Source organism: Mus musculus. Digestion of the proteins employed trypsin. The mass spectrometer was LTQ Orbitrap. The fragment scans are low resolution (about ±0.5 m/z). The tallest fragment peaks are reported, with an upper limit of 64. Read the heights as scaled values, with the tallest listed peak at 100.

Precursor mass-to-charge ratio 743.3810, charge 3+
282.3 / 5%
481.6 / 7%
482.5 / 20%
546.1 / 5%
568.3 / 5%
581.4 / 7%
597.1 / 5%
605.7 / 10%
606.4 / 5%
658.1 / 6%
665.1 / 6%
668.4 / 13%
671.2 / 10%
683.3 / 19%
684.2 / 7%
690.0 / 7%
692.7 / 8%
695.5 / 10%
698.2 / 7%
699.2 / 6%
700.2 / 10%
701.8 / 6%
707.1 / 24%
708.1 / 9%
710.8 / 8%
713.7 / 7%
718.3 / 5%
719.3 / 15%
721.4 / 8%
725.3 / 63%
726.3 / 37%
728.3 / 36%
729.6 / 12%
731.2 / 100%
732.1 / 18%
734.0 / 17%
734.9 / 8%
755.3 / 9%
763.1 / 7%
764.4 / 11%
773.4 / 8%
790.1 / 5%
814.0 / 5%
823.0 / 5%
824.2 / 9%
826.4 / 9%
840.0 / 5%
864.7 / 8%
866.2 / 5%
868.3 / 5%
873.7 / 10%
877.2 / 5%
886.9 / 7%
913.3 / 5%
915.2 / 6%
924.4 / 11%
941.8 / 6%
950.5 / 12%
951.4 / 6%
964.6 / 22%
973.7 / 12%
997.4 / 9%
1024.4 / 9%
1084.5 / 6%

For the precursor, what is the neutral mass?
2227.121 Da, obtained as 3 × (m/z − 1.00728).

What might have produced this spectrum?
AAGGAGAQVGGSISSGSSASSVTVTR(+6)
Confidence: 0.99
Lower-ranked matches: nothing close

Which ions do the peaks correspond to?
282.3 -> y2+ | 482.5 -> y4+ | 581.4 -> y5+ | 668.4 -> y6+ | 683.3 -> b9+ | 684.2 -> b9+ iso1 | 728.3 -> b19-H2O++ | 755.3 -> y7+ | 773.4 -> y17++ | 823.0 -> y18++ | 824.2 -> b21++ | 826.4 -> y8+ | 873.7 -> b22++ | 886.9 -> y19++ | 924.4 -> b23++ | 997.4 -> b13+ | 1024.4 -> b25++ | 1084.5 -> b14+

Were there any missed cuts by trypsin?
No, none.

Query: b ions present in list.
b9, b13, b14, b21, b22, b23 and b25.

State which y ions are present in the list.
y2, y4, y5, y6, y7, y8, y17, y18 and y19.